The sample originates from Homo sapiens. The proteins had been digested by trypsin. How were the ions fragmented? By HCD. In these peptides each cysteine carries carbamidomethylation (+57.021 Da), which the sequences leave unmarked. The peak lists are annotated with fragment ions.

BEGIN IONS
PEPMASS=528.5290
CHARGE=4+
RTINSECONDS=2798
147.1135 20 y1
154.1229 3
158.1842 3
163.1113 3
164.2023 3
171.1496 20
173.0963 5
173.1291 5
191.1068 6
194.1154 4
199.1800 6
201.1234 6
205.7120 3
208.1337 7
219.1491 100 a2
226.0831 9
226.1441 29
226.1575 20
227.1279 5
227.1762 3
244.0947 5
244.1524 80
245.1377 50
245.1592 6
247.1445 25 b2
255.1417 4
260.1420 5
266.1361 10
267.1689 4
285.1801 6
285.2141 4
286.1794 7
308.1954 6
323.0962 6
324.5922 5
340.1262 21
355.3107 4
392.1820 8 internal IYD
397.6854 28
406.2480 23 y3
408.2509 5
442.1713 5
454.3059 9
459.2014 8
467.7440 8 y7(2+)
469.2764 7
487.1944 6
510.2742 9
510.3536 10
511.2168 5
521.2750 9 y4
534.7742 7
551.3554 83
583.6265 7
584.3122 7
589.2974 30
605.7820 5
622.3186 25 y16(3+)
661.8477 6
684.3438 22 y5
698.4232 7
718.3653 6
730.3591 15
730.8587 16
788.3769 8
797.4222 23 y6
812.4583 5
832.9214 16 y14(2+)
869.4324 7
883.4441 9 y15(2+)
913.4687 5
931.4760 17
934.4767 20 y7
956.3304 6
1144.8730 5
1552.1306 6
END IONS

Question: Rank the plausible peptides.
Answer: FVVTGSKDETIHIYDMKK 99%

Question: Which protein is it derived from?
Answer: p21-activated protein kinase-interacting protein 1 (PAK1IP1, Q9NWT1), residues 54 to 71.

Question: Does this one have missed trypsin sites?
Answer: Total missed: 2 (after K7 and K17).

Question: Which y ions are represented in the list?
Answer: y1, y3, y4, y5, y6, y7, y14, y15 and y16.

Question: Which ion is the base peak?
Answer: The ion a2 accounts for m/z 219.1491: the first 2 residues (FV), charge 1+, minus CO.